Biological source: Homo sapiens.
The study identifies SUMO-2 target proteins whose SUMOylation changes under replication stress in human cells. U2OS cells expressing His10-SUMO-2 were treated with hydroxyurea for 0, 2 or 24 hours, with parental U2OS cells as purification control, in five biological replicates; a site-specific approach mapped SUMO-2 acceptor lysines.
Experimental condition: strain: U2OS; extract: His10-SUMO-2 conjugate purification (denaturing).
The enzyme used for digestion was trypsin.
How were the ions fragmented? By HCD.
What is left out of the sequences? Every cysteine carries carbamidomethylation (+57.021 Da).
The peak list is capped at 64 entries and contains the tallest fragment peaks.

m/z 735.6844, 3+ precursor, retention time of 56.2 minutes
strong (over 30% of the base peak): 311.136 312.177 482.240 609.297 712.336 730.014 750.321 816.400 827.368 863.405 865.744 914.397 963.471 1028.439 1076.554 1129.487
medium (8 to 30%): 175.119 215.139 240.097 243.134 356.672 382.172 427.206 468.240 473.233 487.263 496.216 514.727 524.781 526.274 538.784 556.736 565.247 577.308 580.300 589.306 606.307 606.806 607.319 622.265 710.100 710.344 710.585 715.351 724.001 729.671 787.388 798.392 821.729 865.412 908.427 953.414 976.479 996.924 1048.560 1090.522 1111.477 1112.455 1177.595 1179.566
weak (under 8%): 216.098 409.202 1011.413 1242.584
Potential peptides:
  SGSRVPMTFITNSN[Deamidated]GEVDHR 99%
Mods: deamidation on N14; Molecular formula: C91H145N29O33S; Theoretical neutral mass: 2204.0280 Da; Precursor error: +1.5 ppm; Protein: Zinc finger protein 281 (ZNF281, Q9Y2X9); Location: 841-860; Neutral mass: 2204.031 Da; Stretches of unproven order: S1-V5, P6-M7, G15-E16
Assignments:
175.119 → y1
312.177 → y2
427.206 → y3
526.274 → y4
712.336 → y6
356.672 → y6^2+
827.368 → y7
914.397 → y8
1028.439 → y9
514.727 → y9^2+
1129.487 → y10
565.247 → y10^2+
1242.584 → y11
487.263 → b5
715.351 → b7
816.400 → b8
963.471 → b9
482.240 → b9^2+
1076.554 → b10
538.784 → b10^2+
1177.595 → b11
589.306 → b11^2+
1011.413 → y9-17
1111.477 → y10-18
1112.455 → y10-17
556.736 → y10-17^2+
798.392 → b8-18
473.233 → b9-18^2+
580.300 → b11-18^2+
1048.560 → a10
730.014 → parent-17^3+
215.139 → int IT
216.098 → int TN